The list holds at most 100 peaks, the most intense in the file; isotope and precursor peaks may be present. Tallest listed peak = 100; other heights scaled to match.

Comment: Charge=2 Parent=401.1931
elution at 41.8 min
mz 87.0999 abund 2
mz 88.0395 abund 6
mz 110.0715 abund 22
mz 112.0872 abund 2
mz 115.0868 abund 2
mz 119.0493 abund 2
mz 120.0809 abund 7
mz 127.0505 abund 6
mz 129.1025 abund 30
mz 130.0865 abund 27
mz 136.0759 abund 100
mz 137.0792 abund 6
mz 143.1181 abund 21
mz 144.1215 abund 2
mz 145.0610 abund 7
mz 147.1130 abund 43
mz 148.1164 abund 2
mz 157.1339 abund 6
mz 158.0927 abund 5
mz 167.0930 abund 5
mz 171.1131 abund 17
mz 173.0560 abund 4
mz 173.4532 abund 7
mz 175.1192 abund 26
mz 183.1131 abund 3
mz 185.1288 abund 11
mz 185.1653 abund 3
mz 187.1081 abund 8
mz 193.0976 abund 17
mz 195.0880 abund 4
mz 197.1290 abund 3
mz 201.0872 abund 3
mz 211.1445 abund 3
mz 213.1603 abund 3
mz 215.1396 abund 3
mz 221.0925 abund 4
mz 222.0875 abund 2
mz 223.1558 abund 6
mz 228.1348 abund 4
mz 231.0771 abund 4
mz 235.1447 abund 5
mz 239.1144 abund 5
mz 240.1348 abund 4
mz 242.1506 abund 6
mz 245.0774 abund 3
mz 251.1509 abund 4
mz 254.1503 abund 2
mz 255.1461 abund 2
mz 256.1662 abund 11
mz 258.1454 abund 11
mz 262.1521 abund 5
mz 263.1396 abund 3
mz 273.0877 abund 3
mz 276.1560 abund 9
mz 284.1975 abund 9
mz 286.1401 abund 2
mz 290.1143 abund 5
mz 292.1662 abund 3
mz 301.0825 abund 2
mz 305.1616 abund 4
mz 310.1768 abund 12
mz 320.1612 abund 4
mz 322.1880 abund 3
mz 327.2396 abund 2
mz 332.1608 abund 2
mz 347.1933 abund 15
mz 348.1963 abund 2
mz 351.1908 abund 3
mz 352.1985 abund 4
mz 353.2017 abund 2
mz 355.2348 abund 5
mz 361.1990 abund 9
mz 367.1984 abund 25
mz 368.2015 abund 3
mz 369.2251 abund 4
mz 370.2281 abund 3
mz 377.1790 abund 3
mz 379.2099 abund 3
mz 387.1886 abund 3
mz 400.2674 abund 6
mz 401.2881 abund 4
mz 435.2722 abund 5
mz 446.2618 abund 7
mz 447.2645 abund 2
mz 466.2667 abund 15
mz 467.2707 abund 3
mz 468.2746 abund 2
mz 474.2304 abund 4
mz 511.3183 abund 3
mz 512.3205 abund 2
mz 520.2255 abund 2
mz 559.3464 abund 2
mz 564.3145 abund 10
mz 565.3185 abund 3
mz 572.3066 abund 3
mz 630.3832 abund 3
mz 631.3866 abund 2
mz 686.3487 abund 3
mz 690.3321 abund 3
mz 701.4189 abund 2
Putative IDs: {"DGYVGYK": "confident"}
Modifications: none
Taxon: Fusobacterium nucleatum
Neutral mass: 800.372 Da
Labelled peaks: 88.0395 -> a1 | 129.1025 -> y1-18 | 130.0865 -> y1-17 | 136.0759 -> imm Y | 137.0792 -> imm Y M+1 | 145.0610 -> a2 | 147.1130 -> y1 | 148.1164 -> y1 M+1 | 173.0560 -> b2 | 292.1662 -> y2-18 | 310.1768 -> y2 | 320.1612 -> internal-GYV | 367.1984 -> y3 | 368.2015 -> y3 M+1 | 466.2667 -> y4 | 467.2707 -> y4 M+1 | 686.3487 -> y6
Apparently also in the isolation window: VAALVAEK (2+), giving 171.1131 -> b2 | 242.1506 -> b3 | 276.1560 -> y2 | 347.1933 -> y3 | 355.2348 -> b4 | 446.2618 -> y4 | 559.3464 -> y5 | 630.3832 -> y6 | 701.4189 -> y7

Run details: The sample is from Fusobacterium nucleatum subsp. nucleatum ATCC 23726. Experimental condition: strain: ATCC 23726; material: cells; genome: NZ_CP028109.1. For digestion, trypsin was used. Fragmentation: HCD; instrument: Orbitrap Fusion.